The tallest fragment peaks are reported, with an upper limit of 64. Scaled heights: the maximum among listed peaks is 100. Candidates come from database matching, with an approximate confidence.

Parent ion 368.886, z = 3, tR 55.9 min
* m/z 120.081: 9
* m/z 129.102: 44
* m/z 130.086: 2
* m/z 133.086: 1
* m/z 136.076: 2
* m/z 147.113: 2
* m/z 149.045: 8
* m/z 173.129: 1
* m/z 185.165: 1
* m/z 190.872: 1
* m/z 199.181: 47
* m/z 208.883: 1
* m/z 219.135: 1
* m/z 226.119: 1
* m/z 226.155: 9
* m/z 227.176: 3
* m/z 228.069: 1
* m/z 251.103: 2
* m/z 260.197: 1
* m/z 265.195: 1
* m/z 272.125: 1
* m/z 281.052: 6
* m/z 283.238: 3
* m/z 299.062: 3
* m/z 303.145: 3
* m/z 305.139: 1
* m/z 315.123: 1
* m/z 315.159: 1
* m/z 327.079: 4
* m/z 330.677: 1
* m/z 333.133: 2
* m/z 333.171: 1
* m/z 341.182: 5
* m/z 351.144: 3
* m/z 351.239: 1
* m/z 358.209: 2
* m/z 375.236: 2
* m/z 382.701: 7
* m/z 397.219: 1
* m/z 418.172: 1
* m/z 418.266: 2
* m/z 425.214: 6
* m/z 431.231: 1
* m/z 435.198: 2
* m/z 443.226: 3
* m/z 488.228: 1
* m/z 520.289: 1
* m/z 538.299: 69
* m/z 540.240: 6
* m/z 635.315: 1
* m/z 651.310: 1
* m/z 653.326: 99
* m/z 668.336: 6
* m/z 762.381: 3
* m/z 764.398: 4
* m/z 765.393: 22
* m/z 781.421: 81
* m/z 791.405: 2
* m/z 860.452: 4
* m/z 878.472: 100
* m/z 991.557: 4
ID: LIPKDYRSL, 0.99
Mods: none; Molecular formula: C51H85N13O14; Protein: Vacuolar protein sorting-associated protein 33B (VPS33B, Q9H267); Position in protein: 410-418
Assigned peaks: 219.135 [y2 +SL]; 375.236 [y3 +R]; 538.299 [y4 +Y]; 653.326 [y5 +D]; 781.421 [y6 +K]; 878.472 [y7 +P]; 991.557 [y8 +I]; 227.176 [b2 +LI]; 358.209 [y3-NH3]; 520.289 [y4-H2O]; 635.315 [y5-H2O]; 764.398 [y6-NH3]; 382.701 [y6-NH3++]; 431.231 [y7-NH3++]; 199.181 [a2]; 226.155 [internal PK]; 341.182 [internal PKD]; 435.198 [internal DYR]; 136.076 [Imm-Y]

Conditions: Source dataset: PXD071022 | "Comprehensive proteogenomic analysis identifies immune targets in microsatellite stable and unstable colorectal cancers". Origin (species): Homo sapiens. Sample details: material: primary tumor tissue (colon); clinical group: colorectal adenocarcinoma; extract: HLA class I peptides (W6/32 immunoprecipitation). Measurement was carried out with no protease digestion. Instrument used: Orbitrap Ascend.